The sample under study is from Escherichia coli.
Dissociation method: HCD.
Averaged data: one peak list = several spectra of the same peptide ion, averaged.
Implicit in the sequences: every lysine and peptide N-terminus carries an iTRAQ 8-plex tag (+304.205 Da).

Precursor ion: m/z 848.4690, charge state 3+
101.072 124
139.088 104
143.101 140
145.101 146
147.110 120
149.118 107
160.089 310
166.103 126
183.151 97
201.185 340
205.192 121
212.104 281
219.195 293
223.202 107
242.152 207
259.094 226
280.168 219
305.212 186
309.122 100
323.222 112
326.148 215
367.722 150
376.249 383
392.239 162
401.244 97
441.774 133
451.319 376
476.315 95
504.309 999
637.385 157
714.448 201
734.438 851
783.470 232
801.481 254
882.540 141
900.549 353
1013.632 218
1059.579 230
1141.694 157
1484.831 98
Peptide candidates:
* AQPISVIQIDDPNNPGEK (99%)
Modified residues: only the fixed ones
Theoretical neutral mass: 2542.3852 Da
Share of listed intensity explained: 66%
Backbone bonds with an ion: 11 of 17
Source protein: Uncharacterized protein YebY (yebY, P64506)
Residues: 82-99
Protein's organism: Escherichia coli
Residues the ladder does not order: P3-I4, I9-D11, P12-N14, G16-E17
Peak assignments:
101.072 124 imm. Q
139.088 104 n/a
143.101 140 n/a
145.101 146 n/a
147.110 120 n/a
149.118 107 n/a
160.089 310 n/a
166.103 126 n/a
183.151 97 n/a
201.185 340 n/a
205.192 121 n/a
212.104 281 int. PN
219.195 293 n/a
223.202 107 n/a
242.152 207 int. IQ
259.094 226 n/a
280.168 219 n/a
305.212 186 cleaved tag
309.122 100 n/a
323.222 112 n/a
326.148 215 int. PNN
367.722 150 y4(2+)
376.249 383 b1
392.239 162 n/a
401.244 97 n/a
441.774 133 n/a
451.319 376 y1
476.315 95 a2
504.309 999 b2
637.385 157 y3
714.448 201 b4
734.438 851 y4
783.470 232 b5-H2O
801.481 254 b5
882.540 141 b6-H2O
900.549 353 b6
1013.632 218 b7
1059.579 230 y7
1141.694 157 b8
1484.831 98 b11